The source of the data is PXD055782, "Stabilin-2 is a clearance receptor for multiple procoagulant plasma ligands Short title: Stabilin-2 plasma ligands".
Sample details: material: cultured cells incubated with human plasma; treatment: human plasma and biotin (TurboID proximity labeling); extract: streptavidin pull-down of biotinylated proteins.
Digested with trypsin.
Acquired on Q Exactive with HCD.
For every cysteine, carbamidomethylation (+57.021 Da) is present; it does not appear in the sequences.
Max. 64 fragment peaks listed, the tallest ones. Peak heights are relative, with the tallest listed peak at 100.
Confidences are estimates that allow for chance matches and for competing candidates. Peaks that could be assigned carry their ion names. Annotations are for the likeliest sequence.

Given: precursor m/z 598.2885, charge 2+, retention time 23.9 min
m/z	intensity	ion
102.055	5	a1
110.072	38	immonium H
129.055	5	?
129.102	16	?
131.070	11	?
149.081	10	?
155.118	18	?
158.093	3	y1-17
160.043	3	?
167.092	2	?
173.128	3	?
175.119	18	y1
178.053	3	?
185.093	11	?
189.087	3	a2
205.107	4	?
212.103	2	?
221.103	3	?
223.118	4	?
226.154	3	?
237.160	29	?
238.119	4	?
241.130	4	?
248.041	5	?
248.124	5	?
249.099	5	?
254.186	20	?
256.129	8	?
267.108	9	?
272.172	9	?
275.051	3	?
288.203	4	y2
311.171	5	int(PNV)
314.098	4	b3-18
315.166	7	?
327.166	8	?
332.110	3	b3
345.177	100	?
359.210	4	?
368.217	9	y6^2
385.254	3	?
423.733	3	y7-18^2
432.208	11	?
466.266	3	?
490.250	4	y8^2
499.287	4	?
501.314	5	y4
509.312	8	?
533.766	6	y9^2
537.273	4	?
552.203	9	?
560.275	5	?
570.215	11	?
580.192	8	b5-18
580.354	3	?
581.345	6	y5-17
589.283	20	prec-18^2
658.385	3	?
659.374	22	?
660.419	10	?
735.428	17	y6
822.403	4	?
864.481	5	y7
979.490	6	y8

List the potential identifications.
ESDEHPNVIR
Confidence in the match: 99%